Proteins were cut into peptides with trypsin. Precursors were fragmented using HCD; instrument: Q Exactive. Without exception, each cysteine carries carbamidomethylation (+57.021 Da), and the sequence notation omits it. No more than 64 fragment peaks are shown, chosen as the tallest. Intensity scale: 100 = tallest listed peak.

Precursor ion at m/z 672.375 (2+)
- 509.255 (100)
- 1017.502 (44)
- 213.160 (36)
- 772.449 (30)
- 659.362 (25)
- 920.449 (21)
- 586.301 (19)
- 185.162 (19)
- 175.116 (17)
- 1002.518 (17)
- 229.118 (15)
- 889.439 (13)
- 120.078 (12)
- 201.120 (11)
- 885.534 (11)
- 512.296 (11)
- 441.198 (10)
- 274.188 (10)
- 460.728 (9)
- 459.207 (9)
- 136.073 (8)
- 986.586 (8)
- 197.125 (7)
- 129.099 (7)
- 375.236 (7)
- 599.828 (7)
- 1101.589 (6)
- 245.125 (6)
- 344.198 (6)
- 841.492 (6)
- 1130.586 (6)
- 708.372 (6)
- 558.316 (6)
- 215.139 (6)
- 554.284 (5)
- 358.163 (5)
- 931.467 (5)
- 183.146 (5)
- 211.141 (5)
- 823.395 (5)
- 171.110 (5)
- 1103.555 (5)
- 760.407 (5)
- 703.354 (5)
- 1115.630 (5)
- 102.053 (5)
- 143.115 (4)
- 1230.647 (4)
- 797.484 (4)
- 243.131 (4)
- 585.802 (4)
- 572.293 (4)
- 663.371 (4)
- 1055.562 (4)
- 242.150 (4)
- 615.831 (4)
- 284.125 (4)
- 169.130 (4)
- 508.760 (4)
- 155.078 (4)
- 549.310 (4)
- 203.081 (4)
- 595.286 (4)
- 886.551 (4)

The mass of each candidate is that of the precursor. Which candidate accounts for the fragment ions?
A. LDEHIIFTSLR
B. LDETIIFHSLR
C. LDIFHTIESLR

Option B. Matched b and y ion counts: 9 for A, 15 for B and 8 for C.

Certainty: secure
Peak identities: imm. F 120.078, y(1) 175.116, a(2) 201.120, b(2) 229.118, b(3) 358.163, y(3) 375.236, b(4)-H2O 441.198, b(4) 459.207, y(4) 512.296, y(9)-H2O++ 549.310, b(5)-H2O 554.284, y(9)++ 558.316, b(5) 572.293, y(10)++ 615.831, y(5) 659.362, precursor-H2O++ 663.371, y(6) 772.449, y(7) 885.534, y(8) 986.586, y(9) 1115.630, y(10) 1230.647